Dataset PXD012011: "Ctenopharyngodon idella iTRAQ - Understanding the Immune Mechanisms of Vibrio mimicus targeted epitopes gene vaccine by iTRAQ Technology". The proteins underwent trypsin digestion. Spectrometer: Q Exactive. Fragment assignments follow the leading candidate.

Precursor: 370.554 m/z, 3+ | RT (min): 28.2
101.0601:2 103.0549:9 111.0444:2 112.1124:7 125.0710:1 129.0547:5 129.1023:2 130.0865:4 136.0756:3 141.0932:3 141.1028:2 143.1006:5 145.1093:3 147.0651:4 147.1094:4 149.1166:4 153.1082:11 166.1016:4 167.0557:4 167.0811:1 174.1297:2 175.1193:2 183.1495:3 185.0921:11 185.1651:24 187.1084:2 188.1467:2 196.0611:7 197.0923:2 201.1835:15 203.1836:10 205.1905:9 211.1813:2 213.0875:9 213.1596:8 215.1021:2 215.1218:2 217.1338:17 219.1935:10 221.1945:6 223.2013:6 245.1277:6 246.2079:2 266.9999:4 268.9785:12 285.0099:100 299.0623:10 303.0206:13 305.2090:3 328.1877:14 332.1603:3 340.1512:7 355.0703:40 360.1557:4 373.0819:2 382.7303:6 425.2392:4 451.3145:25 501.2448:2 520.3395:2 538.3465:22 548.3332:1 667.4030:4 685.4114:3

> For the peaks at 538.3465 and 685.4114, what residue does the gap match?
Gap 147.0649: phenylalanine (F), residue mass 147.0684.

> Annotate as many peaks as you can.
a2 at 185.1651; b2 at 213.1596; whole tag at 305.2090; b3 at 328.1877; int(PFS) at 332.1603; int(DPF) at 360.1557; y4-H2O^2 at 382.7303; b4 at 425.2392; y1 at 451.3145; y2-H2O at 520.3395; y2 at 538.3465; y3-H2O at 667.4030; y3 at 685.4114

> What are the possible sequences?
IVDPFSK(+304.21)
How sure: 98%

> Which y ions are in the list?
y1, y2 and y3.

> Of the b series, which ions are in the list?
b2, b3 and b4.